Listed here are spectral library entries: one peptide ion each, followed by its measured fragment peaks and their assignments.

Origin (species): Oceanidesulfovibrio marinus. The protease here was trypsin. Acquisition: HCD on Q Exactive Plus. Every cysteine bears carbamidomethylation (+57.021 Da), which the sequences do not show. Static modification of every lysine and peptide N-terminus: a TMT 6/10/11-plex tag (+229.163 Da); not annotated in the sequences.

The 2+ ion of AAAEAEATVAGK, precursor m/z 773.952
173.150	6	?
175.120	3	?
175.157	8	?
188.161	4	?
193.481	18	?
193.493	15	?
193.606	12	?
193.618	9	?
221.204	3	?
221.217	7	?
229.168	4	?
230.171	100	cleaved tag
248.182	4	?
273.213	24	a1
300.205	3	?
301.208	71	b1
344.251	16	a2
372.246	65	b2
376.277	33	y1
415.288	9	a3
433.299	79	y2
443.283	57	b3
463.746	3	?
503.333	3	?
504.336	88	y3
544.332	10	a4
571.324	3	?
572.327	77	b4
603.405	33	y4
615.371	4	a5
643.364	48	b5
695.385	4	?
704.454	44	y5
716.385	3	?
742.400	3	?
744.411	8	?
751.446	4	?
751.939	12	?
764.945	48	precursor-H2O 2+
766.434	4	?
771.406	3	?
815.451	3	a7
843.445	37	b7
886.523	5	y7-H2O
900.471	3	?
904.534	27	y7
926.480	9	b8-H2O
944.493	35	b8
975.572	42	y8
1025.552	25	b9-H2O
1043.561	17	b9
1086.602	5	y9-H2O
1104.614	26	y9
1114.598	27	b10
1171.618	7	b11
1175.652	26	y10
1189.631	5	?
1246.688	26	y11
1317.732	16	?
1371.750	4	?
1372.740	4	?
1388.766	29	?
1389.767	57	?
1392.774	34	?
Certainty: probable, 90%

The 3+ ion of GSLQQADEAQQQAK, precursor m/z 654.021
101.071	27	Imm-Q
102.055	8	Imm-E
146.092	7	?
183.076	8	int(EA-H2O)
187.071	7	int(AD)
200.103	20	int(QA)
201.087	4	int(EA)
230.170	13	cleaved tag
239.114	9	?
240.098	28	?
245.077	26	int(DE)
257.124	16	int(QQ)
279.184	7	?
298.103	6	int(ADE-H2O)
308.186	26	?
311.135	13	?
315.129	12	int(QAD)
316.113	18	int(ADE)
316.700	7	?
328.161	6	int(QQA)
343.213	18	?
343.707	4	y4-NH3 2+
351.129	6	?
368.155	7	?
372.216	29	?
374.224	6	b2
376.275	66	y1
398.729	7	?
399.221	5	?
407.242	13	?
407.735	24	y5-NH3 2+
426.161	5	?
444.172	6	int(QADE)
447.312	100	y2
454.253	5	?
456.736	4	?
459.312	3	a3
465.248	13	?
487.307	32	b3
504.333	5	?
529.769	8	?
557.360	6	y3-H2O
558.344	14	y3-NH3
575.371	61	y3
587.372	4	a4
615.366	52	b4
621.337	4	?
621.829	4	?
622.344	14	?
685.418	4	y4-H2O
686.403	19	y4-NH3
693.347	4	?
703.430	36	y4
743.425	31	b5
797.439	6	b6-NH3
814.462	41	b6
831.488	18	y5
902.525	7	y6
929.489	30	b7
1030.541	4	a8
1058.532	26	b8
1129.569	22	b9
1146.597	5	y8
1257.626	10	b10
Certainty: confident, 99%